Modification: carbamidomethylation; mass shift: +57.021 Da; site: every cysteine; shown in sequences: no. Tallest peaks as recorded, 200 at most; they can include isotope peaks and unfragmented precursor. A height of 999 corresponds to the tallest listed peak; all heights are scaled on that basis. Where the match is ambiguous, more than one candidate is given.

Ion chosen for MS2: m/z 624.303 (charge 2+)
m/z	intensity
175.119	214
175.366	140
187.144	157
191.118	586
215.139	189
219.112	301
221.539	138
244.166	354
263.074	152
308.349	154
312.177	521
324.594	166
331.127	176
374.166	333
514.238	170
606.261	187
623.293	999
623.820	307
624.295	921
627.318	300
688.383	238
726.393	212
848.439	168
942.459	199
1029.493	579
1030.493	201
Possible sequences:
1. AFSDTVLSDHR: 0.99
Monoisotopic mass: 1246.5942 Da | Share of listed intensity explained: 41% | Bond coverage: 7 of 10 | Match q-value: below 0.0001 | Source protein: Large ribosomal subunit protein uL10 (rplJ, O67760) | Location: 81-91 | Taxon: Aquifex aeolicus
What each peak is:
mz,ion
175.119,y(1)
191.118,a(2)
219.112,b(2)
312.177,y(2)
514.238,y(4)
627.318,y(5)
726.393,y(6)
942.459,y(8)
1029.493,y(9)
1030.493,y(9) isotope

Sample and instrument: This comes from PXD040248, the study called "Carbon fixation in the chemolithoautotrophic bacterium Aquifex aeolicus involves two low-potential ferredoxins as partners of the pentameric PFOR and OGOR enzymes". This sample is of Aquifex aeolicus origin. Sample conditions: strain: VF5; material: cells; medium: SME mineral medium with thiosulfate under H2/CO2; time: late exponential phase; extract: total protein extract (5% SDS), S-Trap digestion. The protein sample was treated with trypsin for digestion. Spectra were recorded on Q Exactive using HCD fragmentation.